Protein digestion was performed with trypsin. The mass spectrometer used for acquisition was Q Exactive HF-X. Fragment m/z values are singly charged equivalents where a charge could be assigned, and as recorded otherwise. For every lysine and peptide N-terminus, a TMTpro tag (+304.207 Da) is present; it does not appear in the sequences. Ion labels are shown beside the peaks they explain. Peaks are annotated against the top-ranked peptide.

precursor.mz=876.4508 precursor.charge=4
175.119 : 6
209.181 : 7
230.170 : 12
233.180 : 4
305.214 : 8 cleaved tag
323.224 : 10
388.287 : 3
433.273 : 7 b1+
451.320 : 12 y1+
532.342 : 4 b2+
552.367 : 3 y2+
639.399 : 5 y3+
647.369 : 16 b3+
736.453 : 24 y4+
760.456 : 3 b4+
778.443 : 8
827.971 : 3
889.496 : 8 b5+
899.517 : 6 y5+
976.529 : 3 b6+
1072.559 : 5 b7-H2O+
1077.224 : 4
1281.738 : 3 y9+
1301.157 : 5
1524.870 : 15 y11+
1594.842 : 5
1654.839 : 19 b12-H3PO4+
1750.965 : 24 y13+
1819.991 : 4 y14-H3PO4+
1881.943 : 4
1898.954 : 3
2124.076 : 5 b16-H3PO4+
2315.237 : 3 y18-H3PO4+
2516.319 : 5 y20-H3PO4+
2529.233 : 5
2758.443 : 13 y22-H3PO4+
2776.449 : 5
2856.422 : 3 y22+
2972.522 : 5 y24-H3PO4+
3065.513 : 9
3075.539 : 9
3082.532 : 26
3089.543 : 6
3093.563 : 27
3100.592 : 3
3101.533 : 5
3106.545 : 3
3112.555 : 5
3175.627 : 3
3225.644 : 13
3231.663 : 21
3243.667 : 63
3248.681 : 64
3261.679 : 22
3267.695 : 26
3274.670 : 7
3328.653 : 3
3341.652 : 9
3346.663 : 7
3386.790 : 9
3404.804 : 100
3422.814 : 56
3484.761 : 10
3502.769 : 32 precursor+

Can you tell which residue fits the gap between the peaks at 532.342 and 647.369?
Subtraction gives 115.027, which matches the residue mass of aspartate (D) (115.027).

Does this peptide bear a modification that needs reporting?
Yes, it has phosphorylation on S12.

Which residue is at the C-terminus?
The residue is lysine (K).

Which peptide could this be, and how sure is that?
QVDLESNPQNRS[Phospho]PESRPSVVYPSTK
Conf.: strong, 90%
Other candidates: QVDLESNPQNRSPES[Phospho]RPSVVYPSTK [very weak, 5%]